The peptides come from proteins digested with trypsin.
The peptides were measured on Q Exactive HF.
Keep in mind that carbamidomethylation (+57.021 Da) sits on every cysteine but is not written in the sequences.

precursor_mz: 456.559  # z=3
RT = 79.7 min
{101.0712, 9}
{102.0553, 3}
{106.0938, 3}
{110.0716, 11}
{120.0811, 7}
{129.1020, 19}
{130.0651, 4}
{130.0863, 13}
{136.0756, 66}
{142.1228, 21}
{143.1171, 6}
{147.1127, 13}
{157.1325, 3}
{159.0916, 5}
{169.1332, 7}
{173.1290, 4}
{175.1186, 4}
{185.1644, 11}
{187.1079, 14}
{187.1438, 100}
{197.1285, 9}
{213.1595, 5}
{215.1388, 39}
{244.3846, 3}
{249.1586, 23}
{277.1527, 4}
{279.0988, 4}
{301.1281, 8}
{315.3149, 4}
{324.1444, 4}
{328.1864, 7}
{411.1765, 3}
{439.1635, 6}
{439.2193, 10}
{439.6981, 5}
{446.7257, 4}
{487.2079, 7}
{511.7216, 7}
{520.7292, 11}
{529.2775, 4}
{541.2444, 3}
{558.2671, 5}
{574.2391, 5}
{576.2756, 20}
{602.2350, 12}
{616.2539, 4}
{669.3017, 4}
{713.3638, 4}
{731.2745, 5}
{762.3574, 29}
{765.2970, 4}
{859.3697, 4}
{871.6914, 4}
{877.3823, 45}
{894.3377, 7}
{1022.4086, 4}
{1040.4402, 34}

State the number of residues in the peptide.
Its length is 10 residues.

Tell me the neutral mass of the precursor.
The value is 1366.655 Da, the product of (m/z − 1.00728) and 3.

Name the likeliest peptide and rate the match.
#1 ITLYDWHYEK | 0.99

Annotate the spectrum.
E immonium at 102.0553 | H immonium at 110.0716 | y1-H2O at 129.1020 | y1-NH3 at 130.0863 | Y immonium at 136.0756 | y1 at 147.1127 | W immonium at 159.0916 | a2 at 187.1438 | b2-H2O at 197.1285 | b2 at 215.1388 | internal LY-CO at 249.1586 | internal LY at 277.1527 | internal YD at 279.0988 | internal HY at 301.1281 | internal WH at 324.1444 | y3 at 439.2193 | internal WHY at 487.2079 | y7-H2O++ at 511.7216 | y7++ at 520.7292 | y4-H2O at 558.2671 | y4 at 576.2756 | internal YDWH at 602.2350 | internal WHYE at 616.2539 | y5 at 762.3574 | y6-H2O at 859.3697 | y6 at 877.3823 | y7 at 1040.4402